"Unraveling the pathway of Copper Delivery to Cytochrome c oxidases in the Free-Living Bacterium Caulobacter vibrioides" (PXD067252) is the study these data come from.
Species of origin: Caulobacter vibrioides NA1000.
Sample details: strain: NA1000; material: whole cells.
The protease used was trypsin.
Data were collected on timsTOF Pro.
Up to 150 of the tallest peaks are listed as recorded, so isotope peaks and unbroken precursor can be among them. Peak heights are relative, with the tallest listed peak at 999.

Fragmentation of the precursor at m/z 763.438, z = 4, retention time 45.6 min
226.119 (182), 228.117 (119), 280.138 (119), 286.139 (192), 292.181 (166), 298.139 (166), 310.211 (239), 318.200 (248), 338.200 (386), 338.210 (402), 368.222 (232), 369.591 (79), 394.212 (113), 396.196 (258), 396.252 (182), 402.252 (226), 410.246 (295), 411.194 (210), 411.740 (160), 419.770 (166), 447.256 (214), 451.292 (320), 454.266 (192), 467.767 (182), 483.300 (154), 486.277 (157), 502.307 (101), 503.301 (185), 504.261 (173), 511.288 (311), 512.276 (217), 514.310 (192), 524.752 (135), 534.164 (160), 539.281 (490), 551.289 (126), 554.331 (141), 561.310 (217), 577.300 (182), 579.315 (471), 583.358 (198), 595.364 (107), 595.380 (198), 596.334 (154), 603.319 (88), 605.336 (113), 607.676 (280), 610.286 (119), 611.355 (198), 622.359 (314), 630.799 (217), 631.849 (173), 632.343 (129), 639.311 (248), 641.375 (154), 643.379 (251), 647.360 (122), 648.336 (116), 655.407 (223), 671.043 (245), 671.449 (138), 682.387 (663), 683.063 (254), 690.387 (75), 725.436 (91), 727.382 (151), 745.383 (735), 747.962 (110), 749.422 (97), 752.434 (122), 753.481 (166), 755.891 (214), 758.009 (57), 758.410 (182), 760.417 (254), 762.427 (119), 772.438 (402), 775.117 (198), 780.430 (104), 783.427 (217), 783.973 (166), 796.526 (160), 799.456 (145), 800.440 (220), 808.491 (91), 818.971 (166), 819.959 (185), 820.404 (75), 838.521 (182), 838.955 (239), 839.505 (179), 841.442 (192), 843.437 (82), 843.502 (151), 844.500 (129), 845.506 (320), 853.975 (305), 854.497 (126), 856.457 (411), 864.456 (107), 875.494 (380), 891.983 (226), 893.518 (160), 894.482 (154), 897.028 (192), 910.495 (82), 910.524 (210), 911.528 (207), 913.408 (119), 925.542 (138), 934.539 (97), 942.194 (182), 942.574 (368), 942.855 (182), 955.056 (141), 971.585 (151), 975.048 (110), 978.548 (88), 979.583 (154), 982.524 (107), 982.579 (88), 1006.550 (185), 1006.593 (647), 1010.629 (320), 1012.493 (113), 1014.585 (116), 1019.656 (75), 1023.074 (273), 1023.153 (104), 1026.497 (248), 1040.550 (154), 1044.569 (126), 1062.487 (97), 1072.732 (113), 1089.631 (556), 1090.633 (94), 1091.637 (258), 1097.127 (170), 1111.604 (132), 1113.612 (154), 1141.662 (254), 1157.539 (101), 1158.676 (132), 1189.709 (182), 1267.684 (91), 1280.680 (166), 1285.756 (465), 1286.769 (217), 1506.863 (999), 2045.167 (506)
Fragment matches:
| m/z | ion |
|---|---|
| 583.36 | y5 |
| 292.18 | y5 2+ |
| 725.44 | y7 +AA |
| 838.52 | y8 +I |
| 925.54 | y9 +S |
| 1111.60 | y11 +AD |
| 1506.86 | y15 |
| 853.98 | y17 2+ +AE |
| 910.52 | y18 2+ +I |
| 2045.17 | y20 +PQ |
| 1023.07 | y20 2+ |
| 682.39 | y20 3+ |
| 622.36 | b6 |
| 368.22 | b7 2+ +L |
| 893.52 | b9 +AS |
| 447.26 | b9 2+ |
| 1006.59 | b10 +I |
| 454.27 | y9-H2O 2+ |
| 512.28 | y10-NH3 2+ |
| 605.34 | b6-NH3 |
| 875.49 | b9-H2O |
| 298.14 | int PEA |
| 539.28 | int PQIAE |
| 579.32 | int PPEALA |
First choice: KVPPEALASIPQIAEPGKLADSIAAHLSVK
Confidence: strong, 90%
Mods: none
Formula: C138H232N36O41
Share of listed intensity explained: 24%
Bonds covered: 12 of 29
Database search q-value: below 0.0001
Neutral mass: 3049.723 Da
Stretches of unproven order: K1-A6, A8-S9, P11-Q12, A14-E15, P16-L19, A20-D21, H26-K30